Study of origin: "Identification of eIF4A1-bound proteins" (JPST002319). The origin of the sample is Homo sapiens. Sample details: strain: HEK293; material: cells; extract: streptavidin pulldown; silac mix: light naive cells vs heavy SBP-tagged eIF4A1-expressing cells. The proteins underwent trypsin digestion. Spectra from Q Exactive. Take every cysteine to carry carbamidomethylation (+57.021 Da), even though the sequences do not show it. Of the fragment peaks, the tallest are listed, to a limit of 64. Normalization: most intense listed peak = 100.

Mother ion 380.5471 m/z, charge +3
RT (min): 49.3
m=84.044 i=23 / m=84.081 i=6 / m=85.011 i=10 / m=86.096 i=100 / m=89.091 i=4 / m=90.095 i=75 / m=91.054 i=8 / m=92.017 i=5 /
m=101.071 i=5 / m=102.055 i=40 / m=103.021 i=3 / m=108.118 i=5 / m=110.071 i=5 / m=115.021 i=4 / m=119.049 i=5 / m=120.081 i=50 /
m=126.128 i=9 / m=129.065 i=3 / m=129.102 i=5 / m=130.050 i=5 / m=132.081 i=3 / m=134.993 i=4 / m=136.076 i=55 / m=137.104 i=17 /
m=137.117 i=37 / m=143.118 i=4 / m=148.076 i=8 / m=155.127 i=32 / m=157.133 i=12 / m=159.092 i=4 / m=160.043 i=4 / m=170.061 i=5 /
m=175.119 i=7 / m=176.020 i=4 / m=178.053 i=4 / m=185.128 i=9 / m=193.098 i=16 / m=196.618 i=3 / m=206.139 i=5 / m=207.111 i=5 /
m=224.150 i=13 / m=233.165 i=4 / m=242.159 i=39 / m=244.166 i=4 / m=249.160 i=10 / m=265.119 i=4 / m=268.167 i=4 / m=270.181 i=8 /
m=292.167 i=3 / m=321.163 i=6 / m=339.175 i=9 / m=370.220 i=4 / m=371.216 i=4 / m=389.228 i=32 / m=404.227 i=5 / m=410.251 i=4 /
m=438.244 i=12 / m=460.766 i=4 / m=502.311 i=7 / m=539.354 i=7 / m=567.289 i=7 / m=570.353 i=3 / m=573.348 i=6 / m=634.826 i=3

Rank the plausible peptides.
K(+8)SDVEAIFSK(+8) - firm

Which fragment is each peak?
84.044 Imm-E-H2O, 86.096 Imm-L/I, 102.055 Imm-E, 120.081 Imm-F, 137.117 y1-H2O, 155.127 y1, 206.139 b2-H2O, 224.150 b2, 242.159 y2, 321.163 b3-H2O, 339.175 b3, 371.216 y3-H2O, 389.228 y3, 410.251 a4, 438.244 b4, 502.311 y4, 567.289 b5, 573.348 y5